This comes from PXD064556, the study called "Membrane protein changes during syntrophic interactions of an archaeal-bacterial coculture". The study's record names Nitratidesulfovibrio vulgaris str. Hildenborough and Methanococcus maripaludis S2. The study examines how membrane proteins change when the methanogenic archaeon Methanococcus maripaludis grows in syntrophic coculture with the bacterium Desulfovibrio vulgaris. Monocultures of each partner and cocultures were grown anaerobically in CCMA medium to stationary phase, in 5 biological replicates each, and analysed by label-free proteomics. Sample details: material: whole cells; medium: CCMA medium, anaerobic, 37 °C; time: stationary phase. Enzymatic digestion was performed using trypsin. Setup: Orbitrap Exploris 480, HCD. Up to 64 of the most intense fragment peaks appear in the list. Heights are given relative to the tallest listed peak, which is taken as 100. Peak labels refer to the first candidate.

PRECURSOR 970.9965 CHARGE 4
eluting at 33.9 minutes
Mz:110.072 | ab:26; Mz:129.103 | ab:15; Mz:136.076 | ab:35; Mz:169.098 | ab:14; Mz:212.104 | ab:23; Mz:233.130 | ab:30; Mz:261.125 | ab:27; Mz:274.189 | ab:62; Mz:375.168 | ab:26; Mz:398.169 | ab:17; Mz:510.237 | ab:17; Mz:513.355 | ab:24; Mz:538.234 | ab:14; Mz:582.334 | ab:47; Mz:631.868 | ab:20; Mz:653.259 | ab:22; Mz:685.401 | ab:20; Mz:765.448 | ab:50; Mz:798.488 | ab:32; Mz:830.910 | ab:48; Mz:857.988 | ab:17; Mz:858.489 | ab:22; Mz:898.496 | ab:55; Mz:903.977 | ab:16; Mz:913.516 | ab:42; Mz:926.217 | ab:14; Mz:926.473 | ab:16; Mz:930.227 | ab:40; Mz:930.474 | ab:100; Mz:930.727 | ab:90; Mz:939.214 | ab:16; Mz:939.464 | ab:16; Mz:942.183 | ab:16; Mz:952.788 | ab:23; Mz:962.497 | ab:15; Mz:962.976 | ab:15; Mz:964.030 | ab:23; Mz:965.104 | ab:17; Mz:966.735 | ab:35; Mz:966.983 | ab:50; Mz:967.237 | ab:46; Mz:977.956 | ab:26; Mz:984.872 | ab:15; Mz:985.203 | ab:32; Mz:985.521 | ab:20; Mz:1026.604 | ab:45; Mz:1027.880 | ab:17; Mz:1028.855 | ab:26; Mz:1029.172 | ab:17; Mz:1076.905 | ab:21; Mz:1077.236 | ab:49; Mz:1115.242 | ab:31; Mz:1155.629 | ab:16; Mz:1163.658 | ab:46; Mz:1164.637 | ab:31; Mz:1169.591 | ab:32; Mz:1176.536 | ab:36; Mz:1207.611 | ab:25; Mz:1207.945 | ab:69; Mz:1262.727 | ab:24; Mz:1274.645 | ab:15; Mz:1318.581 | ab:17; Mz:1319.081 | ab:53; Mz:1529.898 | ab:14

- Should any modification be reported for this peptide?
  No, none to report.

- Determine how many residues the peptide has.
  A total of 34 residues.

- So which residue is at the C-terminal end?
  It is lysine (K).

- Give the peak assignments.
  513.355,y4
685.401,y6 +GD
798.488,y7 +I
913.516,y8 +D
1026.604,y9 +L
1163.658,y10 +H
582.334,y10^2+
1262.727,y11 +V
631.868,y11^2+
1529.898,y14 +PAV
765.448,y14^2+
857.988,y16^2+ +GQ
964.030,y18^2+ +PD
898.496,y25^3+
942.183,y26^3+ +M
984.872,y27^3+ +Q
1027.880,y28^3+ +E
1076.905,y29^3+ +F
1115.242,y30^3+ +D
1169.591,y31^3+ +Y
1207.611,y32^3+ +N
930.227,y33^4+ +P
261.125,b2 +YP
375.168,b3 +N
538.234,b4 +Y
653.259,b5 +D
977.956,b16^2+
1176.536,b20^2+
129.103,y1-18
233.130,a2
510.237,a4
966.735,p-17^4+
169.098,PA internal
212.104,PN internal
398.169,PDGQ internal
110.072,Imm-H
136.076,Imm-Y
858.489,y16^2+ iso1
930.474,y33^4+ iso1
930.727,y33^4+ iso2
966.983,p-17^4+ iso1
967.237,p-17^4+ iso2
985.203,y27^3+ iso1
1077.236,y29^3+ iso1
1207.945,y32^3+ iso1

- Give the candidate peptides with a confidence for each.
    YPNYDFEQMPMRPALTPDGQPAVVHLDIGDRPLK (0.90)